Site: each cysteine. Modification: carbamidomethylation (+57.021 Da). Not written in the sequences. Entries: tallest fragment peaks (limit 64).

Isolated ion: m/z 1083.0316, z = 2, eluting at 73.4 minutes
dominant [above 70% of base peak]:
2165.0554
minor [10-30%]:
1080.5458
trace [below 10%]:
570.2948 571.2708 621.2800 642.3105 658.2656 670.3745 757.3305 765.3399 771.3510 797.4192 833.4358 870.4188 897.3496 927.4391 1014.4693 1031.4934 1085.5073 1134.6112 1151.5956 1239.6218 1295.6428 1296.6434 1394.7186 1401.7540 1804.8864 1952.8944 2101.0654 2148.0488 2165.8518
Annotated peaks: y4 = 570.2948 | y6 = 797.4192 | y8 = 1080.5458 | y9 = 1151.5956 | y11 = 1295.6428 | y12 = 1394.7186 | y18 = 1952.8944 | b6 = 571.2708 | b7 = 642.3105 | b8 = 771.3510 | b9 = 870.4188 | b10 = 927.4391 | b11 = 1014.4693 | b12 = 1085.5073 | precursor = 2165.0554 | y11 M+1 = 1296.6434
Interpretation: IVGGDEAEVGSAPWQVM[+15.9949]LYK
Probability correct: 99%
Chemical formula: C97H149N23O31S; Theoretical neutral mass: 2164.0511 Da; Intensity explained: 82%; Bonds covered: 10 of 19; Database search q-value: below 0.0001; Precursor neutral mass: 2164.049 Da
Further peaks fit a co-eluting peptide: YVVSGDGSPGLSITYPSPLEK [z=2] - y6 = 670.3745 | b8 = 765.3399 | y7 = 833.4358 | y13 = 1401.7540 | y18 = 1804.8864

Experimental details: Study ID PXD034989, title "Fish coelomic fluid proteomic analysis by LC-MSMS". Protease used: trypsin. Analysis was carried out on timsTOF Pro.